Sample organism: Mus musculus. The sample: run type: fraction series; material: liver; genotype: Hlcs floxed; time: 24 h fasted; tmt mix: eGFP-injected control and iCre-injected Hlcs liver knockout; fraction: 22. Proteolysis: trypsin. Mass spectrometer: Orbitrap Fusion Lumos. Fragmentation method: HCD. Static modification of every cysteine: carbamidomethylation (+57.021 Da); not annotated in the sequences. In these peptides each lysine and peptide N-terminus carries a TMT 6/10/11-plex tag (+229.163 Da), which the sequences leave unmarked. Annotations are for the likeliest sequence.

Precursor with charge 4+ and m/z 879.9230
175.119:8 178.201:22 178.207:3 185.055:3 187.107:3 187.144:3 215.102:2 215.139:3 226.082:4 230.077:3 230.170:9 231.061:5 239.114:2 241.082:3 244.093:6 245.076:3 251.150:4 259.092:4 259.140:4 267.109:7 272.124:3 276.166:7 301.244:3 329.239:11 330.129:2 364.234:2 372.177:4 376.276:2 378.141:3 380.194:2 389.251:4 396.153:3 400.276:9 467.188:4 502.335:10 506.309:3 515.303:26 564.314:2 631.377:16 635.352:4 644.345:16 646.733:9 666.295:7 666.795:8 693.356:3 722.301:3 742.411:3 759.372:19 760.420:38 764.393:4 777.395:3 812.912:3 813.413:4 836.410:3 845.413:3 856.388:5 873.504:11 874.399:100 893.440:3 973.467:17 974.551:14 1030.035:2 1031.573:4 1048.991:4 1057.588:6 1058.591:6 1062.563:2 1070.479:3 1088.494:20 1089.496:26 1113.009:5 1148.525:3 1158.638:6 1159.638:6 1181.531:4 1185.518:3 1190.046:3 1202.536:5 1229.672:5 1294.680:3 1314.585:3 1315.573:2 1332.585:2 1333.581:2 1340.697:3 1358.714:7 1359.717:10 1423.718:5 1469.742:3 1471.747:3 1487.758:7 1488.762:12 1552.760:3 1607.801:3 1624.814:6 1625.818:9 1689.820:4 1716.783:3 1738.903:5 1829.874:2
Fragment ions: 175.119 (y1 +R); 276.166 (y2 +T); 389.251 (y3 +L); 502.335 (y4 +L); 631.377 (y5 +E); 760.420 (y6 +E); 873.504 (y7 +I); 974.551 (y8 +T); 329.239 (b1 +V); 400.276 (b2 +A); 515.303 (b3 +D); 644.345 (b4 +E); 759.372 (b5 +D); 874.399 (b6 +D); 973.467 (b7 +V); 1088.494 (b8 +D); 1202.536 (b9 +N); 259.140 (y2-NH3); 742.411 (y6-H2O); 1057.588 (y9-CH4SO); 1158.638 (y10-CH4SO); 1229.672 (y11-CH4SO); 1358.714 (y12-CH4SO); 1487.758 (y13-CH4SO); 1624.814 (y14-CH4SO); 856.388 (b6-H2O); 1070.479 (b8-H2O); 1185.518 (b9-NH3); 1190.046 (b20-NH3²⁺); 301.244 (a1); 187.107 (int(DV-CO)); 187.144 (int(TI-CO)); 215.102 (int(DV)); 215.139 (int(TI)); 226.082 (int(NE-H2O)); 230.077 (int(DN)); 231.061 (int(DD)); 239.114 (int(HE-CO)); 241.082 (int(EE-H2O)); 244.093 (int(NE)); 245.076 (int(DE)); 251.150 (int(LH)); 259.092 (int(EE)); 267.109 (int(HE)); 272.124 (int(EAA)); 330.129 (int(DDV)); 364.234 (int(LLH)); 372.177 (int(IEE)); 378.141 (int(HEE-H2O)); 380.194 (int(LHE)); 396.153 (int(HEE)); 467.188 (int(HEEA)); 230.170 (intact tag); 1058.591 (y9-CH4SO M+1); 1089.496 (b8 M+1); 1159.638 (y10-CH4SO M+1); 1359.717 (y12-CH4SO M+1); 1488.762 (y13-CH4SO M+1); 1625.818 (y14-CH4SO M+1)
Best hit: VADEDDVDNEEAALLHEEATM[+15.9949]TIEELLTR (confident)
Monoisotopic mass: 3515.6664 Da | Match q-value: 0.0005 | Protein: Protein phosphatase 1G (Ppm1g, Q61074) | Protein positions: 131-159 | Protein's organism: Mus musculus